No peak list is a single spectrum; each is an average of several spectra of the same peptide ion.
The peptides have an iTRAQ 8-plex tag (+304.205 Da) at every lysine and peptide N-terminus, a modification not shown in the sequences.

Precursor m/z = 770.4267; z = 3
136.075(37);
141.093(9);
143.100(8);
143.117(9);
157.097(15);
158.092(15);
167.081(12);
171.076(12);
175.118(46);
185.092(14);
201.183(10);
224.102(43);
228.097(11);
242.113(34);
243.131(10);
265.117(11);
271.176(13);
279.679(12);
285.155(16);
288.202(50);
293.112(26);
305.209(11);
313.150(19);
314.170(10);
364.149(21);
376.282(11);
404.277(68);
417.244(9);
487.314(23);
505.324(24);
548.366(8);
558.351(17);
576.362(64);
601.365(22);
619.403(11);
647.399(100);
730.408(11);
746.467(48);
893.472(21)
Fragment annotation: y1 +R 175.118, y2 +L 288.202, y3 +E 417.244, y5 +AL 601.365, y6 +E 730.408, y7 +Y 893.472, b1 +V 404.277, b2 +T 505.324, b3 +A 576.362, b4 +A 647.399, b5 +V 746.467, y1-NH3 158.092, y2-NH3 271.176, b2-H2O 487.314, b3-H2O 558.351, a1 376.282, a3 548.366, a4 619.403, int PS-CO 157.097, int PS-H2O 167.081, int PS 185.092, int PSG-H2O 224.102, int PSG 242.113, int LE 243.131, int YE-CO 265.117, int YE 293.112, int PSGA 313.150, int EAL 314.170, int YEA 364.149, Imm-Y 136.075, tag ion 305.209
Sequence: VTAAVPSGASTGIYEALELR
Assignment confidence: 99%
Molecular formula: C95[13C]7H169N26[15N]O33 | Calculated mass: 2308.2581 Da | Source protein: Bifunctional enolase 2/transcriptional activator (ENO2, P25696) | Location: 33-52

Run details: organism=Arabidopsis thaliana. Fragmentation | HCD.